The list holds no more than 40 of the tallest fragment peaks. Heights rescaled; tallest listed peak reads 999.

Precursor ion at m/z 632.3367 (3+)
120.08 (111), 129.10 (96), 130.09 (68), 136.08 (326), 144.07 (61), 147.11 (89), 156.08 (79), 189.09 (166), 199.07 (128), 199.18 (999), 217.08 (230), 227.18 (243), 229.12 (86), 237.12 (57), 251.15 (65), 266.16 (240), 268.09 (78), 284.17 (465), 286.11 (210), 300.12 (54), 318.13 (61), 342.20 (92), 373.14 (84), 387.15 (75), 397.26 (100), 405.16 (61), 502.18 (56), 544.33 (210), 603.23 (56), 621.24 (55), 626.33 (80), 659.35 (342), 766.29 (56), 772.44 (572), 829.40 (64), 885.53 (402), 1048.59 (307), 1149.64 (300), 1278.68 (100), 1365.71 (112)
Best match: LLDTSSETYILDFIHK, probability 0.99
Molecular formula: C87H135N19O28; Theoretical neutral mass: 1893.9724 Da; Share of listed intensity explained: 88%; Residues whose order the peaks leave open: T4-S5
Fragment assignments: imm. F (120.08) | y1-H2O (129.10) | y1-NH3 (130.09) | imm. Y (136.08) | y1 (147.11) | int TS (189.09) | int DT-H2O (199.07) | a2 (199.18) | int DT (217.08) | b2 (227.18) | int LD (229.12) | int IH (251.15) | y2-H2O (266.16) | y2 (284.17) | int SET-H2O (300.12) | int SET (318.13) | b3 (342.20) | y3 (397.26) | int TSSE (405.16) | y4 (544.33) | prec-H2O 3+ (626.33) | y5 (659.35) | y6 (772.44) | b8-H2O (829.40) | y7 (885.53) | y8 (1048.59) | y9 (1149.64) | y10 (1278.68) | y11 (1365.71)

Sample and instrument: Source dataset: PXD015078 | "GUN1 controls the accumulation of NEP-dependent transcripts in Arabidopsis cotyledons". Material from Arabidopsis thaliana was analysed. Sample conditions: strain: Col-0; genotype: wild type; material: seedlings (cotyledons); treatment: lincomycin; time: 6 days after sowing; extract: soluble protein fraction. Digestion of the proteins employed trypsin. Source instrument: Q Exactive.